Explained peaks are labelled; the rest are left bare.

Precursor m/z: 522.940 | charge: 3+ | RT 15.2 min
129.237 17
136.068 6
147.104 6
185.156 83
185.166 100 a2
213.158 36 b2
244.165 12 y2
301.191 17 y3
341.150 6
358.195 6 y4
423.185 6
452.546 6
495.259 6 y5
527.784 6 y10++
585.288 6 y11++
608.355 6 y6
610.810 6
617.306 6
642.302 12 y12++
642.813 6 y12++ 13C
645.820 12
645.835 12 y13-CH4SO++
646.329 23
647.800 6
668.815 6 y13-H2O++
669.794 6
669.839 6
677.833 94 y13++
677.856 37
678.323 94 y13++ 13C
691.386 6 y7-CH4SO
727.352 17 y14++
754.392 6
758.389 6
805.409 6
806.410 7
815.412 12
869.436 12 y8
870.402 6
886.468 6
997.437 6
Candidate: LVANDGKNM[Oxidation]LHGGPK
Certainty: secure, 99%
Modifications: oxidation on M9; Elemental formula: C66H111N21O21S; Monoisotopic mass: 1565.7984 Da; Share of listed intensity explained: 61%; Observed mass: 1565.798 Da; Order not fixed by the main ion series: G6-K7, N8-M9, P14-K15

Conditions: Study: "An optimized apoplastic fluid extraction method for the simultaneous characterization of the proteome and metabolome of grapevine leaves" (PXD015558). Source species: Vitis vinifera. Sample details: material: leaf apoplastic fluid; extract: apoplastic proteins, methanol/ammonium acetate precipitated, in-gel trypsin digest. Protein cleavage by trypsin. Note that the instrument was TripleTOF 6600.